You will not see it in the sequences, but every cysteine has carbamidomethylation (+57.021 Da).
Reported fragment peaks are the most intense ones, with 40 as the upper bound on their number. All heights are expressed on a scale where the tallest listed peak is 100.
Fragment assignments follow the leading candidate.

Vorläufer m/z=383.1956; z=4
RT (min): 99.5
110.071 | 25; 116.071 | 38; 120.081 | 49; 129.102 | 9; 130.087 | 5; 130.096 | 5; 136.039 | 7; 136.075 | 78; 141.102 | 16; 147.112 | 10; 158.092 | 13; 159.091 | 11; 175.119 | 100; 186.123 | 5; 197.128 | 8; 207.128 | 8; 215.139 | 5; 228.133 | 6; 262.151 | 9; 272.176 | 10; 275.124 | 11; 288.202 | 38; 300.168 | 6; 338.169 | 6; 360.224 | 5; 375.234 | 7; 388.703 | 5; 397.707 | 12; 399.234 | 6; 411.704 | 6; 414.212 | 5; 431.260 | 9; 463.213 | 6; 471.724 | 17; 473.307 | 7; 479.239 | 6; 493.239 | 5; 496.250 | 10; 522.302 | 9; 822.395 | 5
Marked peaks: y1 +R (175.119); y4³⁺ +KGD (159.091); b8²⁺ (471.724); b11³⁺ +IKG (414.212); y1-NH3 (158.092); y8-NH3²⁺ (463.213); H immonium (110.071); F immonium (120.081)
Call: MIVPFCGHIKGDR [tentative]

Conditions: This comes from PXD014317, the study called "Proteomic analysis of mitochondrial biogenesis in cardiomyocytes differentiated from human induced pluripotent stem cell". Species in the dataset: Homo sapiens and Mus musculus. Experimental condition: material: iPSC-derived cardiomyocytes; time: day 105 of differentiation; extract: mitochondria-enriched protein extract. Digest: trypsin. Instrument for these spectra: Q Exactive.